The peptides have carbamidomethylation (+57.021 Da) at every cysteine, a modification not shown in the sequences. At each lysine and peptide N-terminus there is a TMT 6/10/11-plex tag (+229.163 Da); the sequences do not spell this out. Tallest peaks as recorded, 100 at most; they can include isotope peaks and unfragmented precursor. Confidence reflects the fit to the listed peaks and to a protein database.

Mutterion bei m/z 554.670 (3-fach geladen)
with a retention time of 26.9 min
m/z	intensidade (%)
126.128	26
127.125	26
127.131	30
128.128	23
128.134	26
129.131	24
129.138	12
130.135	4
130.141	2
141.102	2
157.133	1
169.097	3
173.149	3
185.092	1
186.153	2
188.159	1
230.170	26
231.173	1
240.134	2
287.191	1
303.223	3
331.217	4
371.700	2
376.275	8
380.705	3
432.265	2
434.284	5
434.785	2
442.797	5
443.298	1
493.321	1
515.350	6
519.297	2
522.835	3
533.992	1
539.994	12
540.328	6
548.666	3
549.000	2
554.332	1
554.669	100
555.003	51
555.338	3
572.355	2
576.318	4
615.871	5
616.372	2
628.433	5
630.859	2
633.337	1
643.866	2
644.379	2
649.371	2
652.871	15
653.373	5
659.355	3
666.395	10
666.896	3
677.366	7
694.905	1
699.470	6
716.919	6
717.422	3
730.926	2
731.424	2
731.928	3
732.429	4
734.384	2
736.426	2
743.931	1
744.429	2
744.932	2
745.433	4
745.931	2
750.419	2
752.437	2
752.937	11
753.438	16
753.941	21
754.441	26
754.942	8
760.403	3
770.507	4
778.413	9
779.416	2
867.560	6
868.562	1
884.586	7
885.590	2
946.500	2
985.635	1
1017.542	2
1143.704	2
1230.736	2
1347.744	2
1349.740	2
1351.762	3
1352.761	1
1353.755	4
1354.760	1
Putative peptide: TTSGTTPAAIRK 0.99
Molecular formula: C66[13C]8H130N18[15N]2O22
Monoisotopic mass: 1660.9878 Da
Matched intensity: 71%
Cleavages seen: 9 of 11
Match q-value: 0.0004
Protein's organism: Rattus norvegicus
Measured neutral mass: 1660.988 Da
Order taken from the database: P7-A8, I10-R11
Annotation: 126.13 tag reporter; 127.13 tag reporter; 127.13 tag reporter; 128.13 tag reporter; 128.13 tag reporter; 129.13 tag reporter; 129.14 tag reporter; 130.14 tag reporter; 130.14 tag reporter; 230.17 cleaved tag; 231.17 cleaved tag M+1; 240.13 internal PAA; 303.22 a1; 331.22 b1; 376.28 y1; 432.27 b2; 434.28 y6-17(2+); 434.79 y6-17(2+) M+1; 442.80 y6(2+); 443.30 y6(2+) M+1; 493.32 y7(2+); 515.35 y2-17; 519.30 b3; 548.67 prec-18(3+); 549.00 prec-18(3+) M+1; 554.67 prec(3+); 555.00 prec(3+) M+1; 555.34 prec(3+) M+2; 572.36 y9(2+); 576.32 b4; 615.87 y10(2+); 616.37 y10(2+) M+1; 628.43 y3-17; 643.87 b11(2+); 649.37 a5; 659.36 b5-18; 666.40 y11(2+); 666.90 y11(2+) M+1; 677.37 b5; 699.47 y4-17; 750.42 a6; 760.40 b6-18; 770.51 y5-17; 778.41 b6; 779.42 b6 M+1; 867.56 y6-17; 868.56 y6-17 M+1; 884.59 y6; 885.59 y6 M+1; 946.50 b8; 985.64 y7; 1017.54 b9; 1143.70 y9; 1230.74 y10

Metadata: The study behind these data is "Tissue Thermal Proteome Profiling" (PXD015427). Source species: Rattus norvegicus. The protease used was trypsin. The instrument in this experiment was Q Exactive; ions were fragmented by HCD.